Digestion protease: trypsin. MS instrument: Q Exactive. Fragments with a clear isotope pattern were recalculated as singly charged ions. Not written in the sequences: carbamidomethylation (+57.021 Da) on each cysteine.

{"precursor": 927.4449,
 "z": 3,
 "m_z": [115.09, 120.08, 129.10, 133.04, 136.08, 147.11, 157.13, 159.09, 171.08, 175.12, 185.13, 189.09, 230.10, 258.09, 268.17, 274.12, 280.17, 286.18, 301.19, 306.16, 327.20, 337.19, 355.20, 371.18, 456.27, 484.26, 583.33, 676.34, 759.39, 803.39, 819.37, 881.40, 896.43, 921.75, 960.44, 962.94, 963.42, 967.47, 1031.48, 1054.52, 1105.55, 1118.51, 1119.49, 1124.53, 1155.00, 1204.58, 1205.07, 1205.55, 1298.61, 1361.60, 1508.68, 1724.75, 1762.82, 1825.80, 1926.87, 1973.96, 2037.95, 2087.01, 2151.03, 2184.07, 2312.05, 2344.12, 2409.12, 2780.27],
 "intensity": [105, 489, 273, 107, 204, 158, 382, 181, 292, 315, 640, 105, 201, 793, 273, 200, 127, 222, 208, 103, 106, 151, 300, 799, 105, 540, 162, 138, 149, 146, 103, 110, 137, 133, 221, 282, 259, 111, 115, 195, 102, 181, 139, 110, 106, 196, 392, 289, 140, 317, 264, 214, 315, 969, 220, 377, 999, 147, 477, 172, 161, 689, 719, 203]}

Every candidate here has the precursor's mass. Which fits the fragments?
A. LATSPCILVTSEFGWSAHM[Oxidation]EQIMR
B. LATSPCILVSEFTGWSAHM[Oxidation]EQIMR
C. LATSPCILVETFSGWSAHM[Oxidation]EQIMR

A, namely LATSPCILVTSEFGWSAHM[Oxidation]EQIMR. b and y ions matched: 18 for A, 15 for B and 15 for C.

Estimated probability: 99%
Peak labels: 2037.95 is y17; 1825.80 is y15; 371.18 is internal-PCI; 258.09 is internal-PC; 2344.12 is y20-CH4SO; 185.13 is b2; 484.26 is internal-PCIL; 120.08 is imm F; 2151.03 is y18; 1205.07 is y20^2 13C; 157.13 is a2; 1973.96 is y17-CH4SO; 1361.60 is y11; 175.12 is y1; 355.20 is b4-H2O; 171.08 is internal-TS-H2O; 962.94 is y16^2; 268.17 is b3-H2O; 1508.68 is y12; 286.18 is b3; 960.44 is y7; 1724.75 is y14; 230.10 is internal-PC-CO; 274.12 is internal-CI; 1204.58 is y20^2; 1054.52 is y9-CH4SO; 1118.51 is y9; 159.09 is imm W; 583.33 is internal-PCILV; 759.39 is y6-CH4SO; 1298.61 is y22^2; 676.34 is y5; 896.43 is y7-CH4SO; 1031.48 is y8; 133.04 is imm C(cam); 189.09 is internal-TS; 819.37 is y13^2; 306.16 is y2